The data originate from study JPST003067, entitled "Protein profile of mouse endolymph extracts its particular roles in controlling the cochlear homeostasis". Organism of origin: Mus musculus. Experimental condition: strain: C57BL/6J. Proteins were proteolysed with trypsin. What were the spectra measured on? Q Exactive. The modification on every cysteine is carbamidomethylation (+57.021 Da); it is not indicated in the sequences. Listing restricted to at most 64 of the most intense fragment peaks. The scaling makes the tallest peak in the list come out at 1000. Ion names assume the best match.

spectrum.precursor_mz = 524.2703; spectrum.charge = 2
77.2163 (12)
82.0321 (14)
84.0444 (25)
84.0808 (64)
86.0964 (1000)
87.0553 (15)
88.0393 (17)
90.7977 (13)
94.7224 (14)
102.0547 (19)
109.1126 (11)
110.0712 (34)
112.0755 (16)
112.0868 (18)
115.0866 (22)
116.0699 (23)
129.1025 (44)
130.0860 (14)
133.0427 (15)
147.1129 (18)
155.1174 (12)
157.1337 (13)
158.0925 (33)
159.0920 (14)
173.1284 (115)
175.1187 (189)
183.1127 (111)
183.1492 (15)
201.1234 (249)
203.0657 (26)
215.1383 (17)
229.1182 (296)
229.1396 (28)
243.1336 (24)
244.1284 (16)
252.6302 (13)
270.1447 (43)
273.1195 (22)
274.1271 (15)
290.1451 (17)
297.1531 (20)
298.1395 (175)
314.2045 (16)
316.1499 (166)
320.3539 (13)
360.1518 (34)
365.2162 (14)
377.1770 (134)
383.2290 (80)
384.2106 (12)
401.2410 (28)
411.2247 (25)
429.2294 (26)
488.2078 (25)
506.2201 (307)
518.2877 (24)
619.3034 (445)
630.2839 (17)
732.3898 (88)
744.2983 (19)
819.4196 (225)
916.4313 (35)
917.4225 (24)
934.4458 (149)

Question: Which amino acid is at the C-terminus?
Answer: It is arginine (R).

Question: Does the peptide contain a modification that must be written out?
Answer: No modification to report.

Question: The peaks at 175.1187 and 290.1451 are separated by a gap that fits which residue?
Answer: That is a gap of 115.0264, so it matches aspartate (D) (residue mass 115.0269).

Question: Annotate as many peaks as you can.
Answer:
| m/z | ion |
|---|---|
| 84.0444 | imm(E-H2O) |
| 86.0964 | imm(L/I) |
| 88.0393 | imm(D) |
| 102.0547 | imm(E) |
| 112.0868 | imm(R-NH3) |
| 158.0925 | y1-NH3 |
| 175.1187 | y1 |
| 201.1234 | a2 |
| 203.0657 | DS internal |
| 215.1383 | LE-CO internal |
| 229.1182 | b2 |
| 243.1336 | LE internal |
| 273.1195 | y2-NH3 |
| 290.1451 | y2 |
| 298.1395 | b3-H2O |
| 314.2045 | SLL internal |
| 316.1499 | b3 |
| 360.1518 | y3-NH3 |
| 377.1770 | y3 |
| 401.2410 | a4 |
| 411.2247 | b4-H2O |
| 429.2294 | b4 |
| 488.2078 | y4-H2O |
| 506.2201 | y4 |
| 619.3034 | y5 |
| 732.3898 | y6 |
| 819.4196 | y7 |
| 916.4313 | y8-H2O |
| 917.4225 | y8-NH3 |
| 934.4458 | y8 |

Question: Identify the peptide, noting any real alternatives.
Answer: IDSLLESDR - very high

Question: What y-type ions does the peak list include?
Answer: y1, y2, y3, y4, y5, y6, y7 and y8.

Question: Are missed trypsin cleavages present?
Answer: Zero missed sites.